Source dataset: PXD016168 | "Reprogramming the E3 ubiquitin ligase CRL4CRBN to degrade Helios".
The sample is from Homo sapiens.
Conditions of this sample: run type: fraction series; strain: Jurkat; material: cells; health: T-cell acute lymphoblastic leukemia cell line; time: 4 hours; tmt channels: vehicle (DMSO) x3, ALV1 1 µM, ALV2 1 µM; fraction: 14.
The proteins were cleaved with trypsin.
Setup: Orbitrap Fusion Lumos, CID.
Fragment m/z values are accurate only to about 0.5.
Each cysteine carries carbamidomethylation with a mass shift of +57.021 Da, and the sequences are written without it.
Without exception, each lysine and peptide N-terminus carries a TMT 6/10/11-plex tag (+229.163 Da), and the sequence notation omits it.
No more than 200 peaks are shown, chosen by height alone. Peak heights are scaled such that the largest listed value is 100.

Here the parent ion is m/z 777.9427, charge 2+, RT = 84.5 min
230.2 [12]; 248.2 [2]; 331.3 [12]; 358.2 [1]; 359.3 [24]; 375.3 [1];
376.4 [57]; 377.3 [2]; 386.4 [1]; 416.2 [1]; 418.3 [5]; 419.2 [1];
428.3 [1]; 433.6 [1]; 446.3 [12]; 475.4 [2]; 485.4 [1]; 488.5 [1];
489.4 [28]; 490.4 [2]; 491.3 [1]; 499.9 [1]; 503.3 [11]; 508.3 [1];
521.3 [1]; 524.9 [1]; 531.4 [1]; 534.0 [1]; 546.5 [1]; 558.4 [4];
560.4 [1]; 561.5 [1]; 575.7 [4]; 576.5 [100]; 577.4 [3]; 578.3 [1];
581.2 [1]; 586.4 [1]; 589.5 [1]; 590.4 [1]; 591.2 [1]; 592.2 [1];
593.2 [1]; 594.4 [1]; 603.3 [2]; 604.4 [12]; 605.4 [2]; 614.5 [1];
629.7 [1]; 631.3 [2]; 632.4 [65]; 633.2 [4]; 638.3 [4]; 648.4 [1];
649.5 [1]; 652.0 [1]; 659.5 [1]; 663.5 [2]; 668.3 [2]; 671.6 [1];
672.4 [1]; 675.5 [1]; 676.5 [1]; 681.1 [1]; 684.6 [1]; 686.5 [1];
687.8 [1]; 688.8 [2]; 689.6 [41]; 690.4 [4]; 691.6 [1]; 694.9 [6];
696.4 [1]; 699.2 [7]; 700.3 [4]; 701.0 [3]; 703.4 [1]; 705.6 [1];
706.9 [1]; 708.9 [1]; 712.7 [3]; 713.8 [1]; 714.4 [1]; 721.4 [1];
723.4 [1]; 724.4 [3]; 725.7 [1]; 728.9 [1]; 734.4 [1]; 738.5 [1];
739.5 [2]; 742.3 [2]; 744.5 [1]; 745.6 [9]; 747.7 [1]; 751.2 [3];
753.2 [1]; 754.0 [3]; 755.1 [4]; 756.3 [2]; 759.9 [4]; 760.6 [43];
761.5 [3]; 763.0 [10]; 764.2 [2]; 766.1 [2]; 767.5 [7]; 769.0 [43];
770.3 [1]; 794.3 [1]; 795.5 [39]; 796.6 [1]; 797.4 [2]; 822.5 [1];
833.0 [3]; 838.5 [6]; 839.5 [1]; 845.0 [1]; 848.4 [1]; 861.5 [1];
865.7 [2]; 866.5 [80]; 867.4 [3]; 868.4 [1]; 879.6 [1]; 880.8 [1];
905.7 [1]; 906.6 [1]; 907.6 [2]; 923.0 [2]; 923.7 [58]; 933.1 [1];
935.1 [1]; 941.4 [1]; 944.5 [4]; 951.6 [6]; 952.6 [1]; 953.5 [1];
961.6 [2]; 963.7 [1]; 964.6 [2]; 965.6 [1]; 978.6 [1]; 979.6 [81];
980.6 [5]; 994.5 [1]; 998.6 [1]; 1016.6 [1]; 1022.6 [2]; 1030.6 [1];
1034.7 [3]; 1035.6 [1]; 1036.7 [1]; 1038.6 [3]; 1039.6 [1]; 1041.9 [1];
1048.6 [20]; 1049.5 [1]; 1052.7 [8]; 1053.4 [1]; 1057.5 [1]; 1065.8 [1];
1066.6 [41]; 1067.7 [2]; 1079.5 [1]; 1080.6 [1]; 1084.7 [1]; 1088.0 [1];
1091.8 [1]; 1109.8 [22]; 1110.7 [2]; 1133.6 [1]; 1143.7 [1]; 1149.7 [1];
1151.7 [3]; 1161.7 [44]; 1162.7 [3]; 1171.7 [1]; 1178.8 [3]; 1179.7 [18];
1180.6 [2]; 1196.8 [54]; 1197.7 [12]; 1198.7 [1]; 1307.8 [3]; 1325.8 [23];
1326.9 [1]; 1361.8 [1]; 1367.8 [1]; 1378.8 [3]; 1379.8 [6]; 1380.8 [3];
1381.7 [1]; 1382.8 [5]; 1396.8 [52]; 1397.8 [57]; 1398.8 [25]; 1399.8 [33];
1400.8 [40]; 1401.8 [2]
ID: ESGEYAISIK
Estimated probability: 0.99
Other possibilities: n/a
Monoisotopic mass: 1553.8707 Da
Precursor error: +0.1 ppm
Intensity explained: 68%
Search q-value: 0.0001
From protein: Guanine nucleotide exchange factor VAV3 (VAV3, Q9UKW4)
Location: 702-711
Protein's organism: Homo sapiens
Peak assignments:
m/z 376.4: y1 +K
m/z 489.4: y2 +I
m/z 576.5: y3 +S
m/z 689.6: y4 +I
m/z 760.6: y5 +A
m/z 923.7: y6 +Y
m/z 1052.7: y7 +E
m/z 1109.8: y8 +G
m/z 1196.8: y9 +S
m/z 359.3: b1 +E
m/z 446.3: b2 +S
m/z 503.3: b3 +G
m/z 632.4: b4 +E
m/z 795.5: b5 +Y
m/z 866.5: b6 +A
m/z 979.6: b7 +I
m/z 1066.6: b8 +S
m/z 1179.7: b9 +I
m/z 558.4: y3-H2O
m/z 1034.7: y7-H2O
m/z 1178.8: y9-H2O
m/z 961.6: b7-H2O
m/z 1048.6: b8-H2O
m/z 1161.7: b9-H2O
m/z 331.3: a1
m/z 418.3: a2
m/z 475.4: a3
m/z 604.4: a4
m/z 767.5: a5
m/z 838.5: a6
m/z 951.6: a7
m/z 1038.6: a8
m/z 1151.7: a9
m/z 769.0: precursor-H2O^2+
m/z 377.3: y1 13C
m/z 490.4: y2 13C
m/z 577.4: y3 13C
m/z 633.2: b4 13C
m/z 690.4: y4 13C
m/z 761.5: y5 13C
m/z 796.6: b5 13C
m/z 867.4: b6 13C
m/z 980.6: b7 13C
m/z 1035.6: y7-H2O 13C
m/z 1049.5: b8-H2O 13C
m/z 1067.7: b8 13C
m/z 1110.7: y8 13C
m/z 1162.7: b9-H2O 13C
m/z 1180.6: b9 13C
m/z 1197.7: y9 13C